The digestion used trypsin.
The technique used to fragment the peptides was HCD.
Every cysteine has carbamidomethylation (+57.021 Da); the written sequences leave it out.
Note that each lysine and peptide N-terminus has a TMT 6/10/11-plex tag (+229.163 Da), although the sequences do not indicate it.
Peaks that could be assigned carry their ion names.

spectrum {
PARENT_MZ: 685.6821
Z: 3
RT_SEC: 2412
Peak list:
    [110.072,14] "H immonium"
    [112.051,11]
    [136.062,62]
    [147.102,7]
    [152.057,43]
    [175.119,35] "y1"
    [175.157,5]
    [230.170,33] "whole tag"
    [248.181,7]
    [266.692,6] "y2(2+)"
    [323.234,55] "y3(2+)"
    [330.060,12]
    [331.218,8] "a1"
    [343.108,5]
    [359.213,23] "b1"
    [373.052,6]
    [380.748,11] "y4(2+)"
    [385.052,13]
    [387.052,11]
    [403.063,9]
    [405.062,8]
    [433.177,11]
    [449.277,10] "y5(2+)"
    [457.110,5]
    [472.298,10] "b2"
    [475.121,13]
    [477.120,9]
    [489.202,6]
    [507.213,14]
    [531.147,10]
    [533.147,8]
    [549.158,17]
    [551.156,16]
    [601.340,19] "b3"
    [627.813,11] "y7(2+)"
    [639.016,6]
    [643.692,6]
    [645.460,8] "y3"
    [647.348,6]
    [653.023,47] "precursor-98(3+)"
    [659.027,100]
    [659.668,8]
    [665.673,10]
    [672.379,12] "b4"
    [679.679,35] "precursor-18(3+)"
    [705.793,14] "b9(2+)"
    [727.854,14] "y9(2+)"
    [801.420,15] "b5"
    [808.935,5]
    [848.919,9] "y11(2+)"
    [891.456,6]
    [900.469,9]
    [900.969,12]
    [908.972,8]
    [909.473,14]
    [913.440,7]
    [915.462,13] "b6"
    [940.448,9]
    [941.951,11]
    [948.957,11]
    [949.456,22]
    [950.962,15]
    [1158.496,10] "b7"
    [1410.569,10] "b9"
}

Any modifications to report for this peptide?
Yes, as follows: phosphorylation on Y7.

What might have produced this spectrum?
  ELEAENY(+79.97)HDIKR [99%]

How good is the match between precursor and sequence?
Compared with the calculated m/z (685.6819), the error amounts to +0.2 ppm.